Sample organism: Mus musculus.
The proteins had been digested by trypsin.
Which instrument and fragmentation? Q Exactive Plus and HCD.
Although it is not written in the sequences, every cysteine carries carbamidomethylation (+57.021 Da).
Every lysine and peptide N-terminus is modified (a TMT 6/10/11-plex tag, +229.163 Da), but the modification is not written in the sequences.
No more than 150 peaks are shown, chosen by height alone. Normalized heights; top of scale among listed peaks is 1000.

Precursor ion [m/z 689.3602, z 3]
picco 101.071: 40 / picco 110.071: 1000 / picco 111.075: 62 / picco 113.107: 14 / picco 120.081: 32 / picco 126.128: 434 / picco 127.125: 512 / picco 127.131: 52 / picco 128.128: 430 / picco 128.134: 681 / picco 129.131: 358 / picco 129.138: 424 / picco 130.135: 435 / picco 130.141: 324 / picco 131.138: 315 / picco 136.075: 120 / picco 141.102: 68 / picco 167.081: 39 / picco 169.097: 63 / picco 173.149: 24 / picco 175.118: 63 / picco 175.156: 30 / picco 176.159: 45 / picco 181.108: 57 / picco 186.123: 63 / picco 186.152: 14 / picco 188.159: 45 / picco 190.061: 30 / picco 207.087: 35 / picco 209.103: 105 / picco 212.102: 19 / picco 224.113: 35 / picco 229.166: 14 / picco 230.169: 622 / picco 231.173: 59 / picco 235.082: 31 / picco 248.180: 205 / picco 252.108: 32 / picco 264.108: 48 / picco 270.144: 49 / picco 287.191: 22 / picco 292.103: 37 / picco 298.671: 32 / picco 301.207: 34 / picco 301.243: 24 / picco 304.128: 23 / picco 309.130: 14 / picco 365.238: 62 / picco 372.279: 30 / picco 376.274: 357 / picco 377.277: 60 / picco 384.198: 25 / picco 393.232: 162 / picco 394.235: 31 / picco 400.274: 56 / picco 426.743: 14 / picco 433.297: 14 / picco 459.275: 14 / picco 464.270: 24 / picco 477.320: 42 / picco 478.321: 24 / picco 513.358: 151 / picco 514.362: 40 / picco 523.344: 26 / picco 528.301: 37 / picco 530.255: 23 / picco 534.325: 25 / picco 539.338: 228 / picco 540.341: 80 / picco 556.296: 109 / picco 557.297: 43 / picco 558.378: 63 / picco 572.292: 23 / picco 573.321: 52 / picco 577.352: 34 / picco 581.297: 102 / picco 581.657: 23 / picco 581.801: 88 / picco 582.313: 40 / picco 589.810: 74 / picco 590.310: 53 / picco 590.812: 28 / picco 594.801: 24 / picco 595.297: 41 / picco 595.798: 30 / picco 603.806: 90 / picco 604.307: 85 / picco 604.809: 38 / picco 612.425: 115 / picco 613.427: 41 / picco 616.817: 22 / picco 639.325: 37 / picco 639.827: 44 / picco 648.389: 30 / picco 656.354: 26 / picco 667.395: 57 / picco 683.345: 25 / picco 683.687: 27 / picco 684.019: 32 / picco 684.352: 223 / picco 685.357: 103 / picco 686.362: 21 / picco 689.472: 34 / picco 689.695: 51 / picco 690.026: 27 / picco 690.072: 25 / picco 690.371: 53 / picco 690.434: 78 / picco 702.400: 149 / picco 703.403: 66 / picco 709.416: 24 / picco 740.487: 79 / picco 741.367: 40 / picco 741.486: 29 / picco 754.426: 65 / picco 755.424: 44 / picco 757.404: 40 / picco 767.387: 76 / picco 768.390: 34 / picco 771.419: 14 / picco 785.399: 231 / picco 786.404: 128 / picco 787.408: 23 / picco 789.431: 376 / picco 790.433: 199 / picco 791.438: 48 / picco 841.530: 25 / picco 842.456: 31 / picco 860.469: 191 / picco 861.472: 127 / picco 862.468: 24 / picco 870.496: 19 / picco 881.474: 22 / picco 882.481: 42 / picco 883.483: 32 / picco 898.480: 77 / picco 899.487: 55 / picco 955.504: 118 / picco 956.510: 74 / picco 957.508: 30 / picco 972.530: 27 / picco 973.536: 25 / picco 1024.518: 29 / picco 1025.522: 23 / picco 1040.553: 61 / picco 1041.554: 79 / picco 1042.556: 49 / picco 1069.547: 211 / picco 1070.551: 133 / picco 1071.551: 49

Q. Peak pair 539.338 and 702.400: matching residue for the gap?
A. The distance between the peaks is 163.062, which fits the residue mass of tyrosine (Y), 163.063.

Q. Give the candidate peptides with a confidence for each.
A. YYQTIGNHASYYK [99%]

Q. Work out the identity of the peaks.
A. 101.071 imm(Q), 110.071 imm(H), 111.075 imm(H) 13C, 126.128 reporter ion, 127.125 reporter ion, 127.131 reporter ion, 128.128 reporter ion, 128.134 reporter ion, 129.131 reporter ion, 129.138 reporter ion, 130.135 reporter ion, 130.141 reporter ion, 131.138 reporter ion, 136.075 imm(Y), 181.108 internal HA-CO, 209.103 internal HA, 224.113 internal NH-CO, 230.169 tag ion, 231.173 tag ion 13C, 252.108 internal NH, 309.130 internal GNH, 365.238 a1, 376.274 y1, 377.277 y1 13C, 393.232 b1, 394.235 b1 13C, 528.301 a2, 539.338 y2, 540.341 y2 13C, 556.296 b2, 557.297 b2 13C, 594.801 b8-H2O++, 595.297 b8-NH3++, 595.798 b8-NH3++ 13C, 603.806 b8++, 604.307 b8++ 13C, 604.809 b8++ 13C2, 639.325 b9++, 639.827 b9++ 13C, 656.354 a3, 683.345 y10-NH3++, 684.352 b3, 685.357 b3 13C, 686.362 b3 13C2, 702.400 y3, 703.403 y3 13C, 757.404 a4, 767.387 b4-H2O, 768.390 b4-H2O 13C, 771.419 y4-H2O, 785.399 b4, 786.404 b4 13C, 787.408 b4 13C2, 789.431 y4, 790.433 y4 13C, 791.438 y4 13C2, 842.456 y5-H2O, 860.469 y5, 861.472 y5 13C, 898.480 b5, 899.487 b5 13C, 955.504 b6, 956.510 b6 13C, 957.508 b6 13C2, 1041.554 a7, 1042.556 a7 13C, 1069.547 b7, 1070.551 b7 13C, 1071.551 b7 13C2

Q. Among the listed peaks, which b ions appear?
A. b1, b2, b3, b4, b5, b6, b7, b8 and b9.

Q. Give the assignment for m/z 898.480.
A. The peak at m/z 898.480 comes from b5, that is, the first 5 residues (YYQTI), charge 1+.

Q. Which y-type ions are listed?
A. y1, y2, y3, y4 and y5.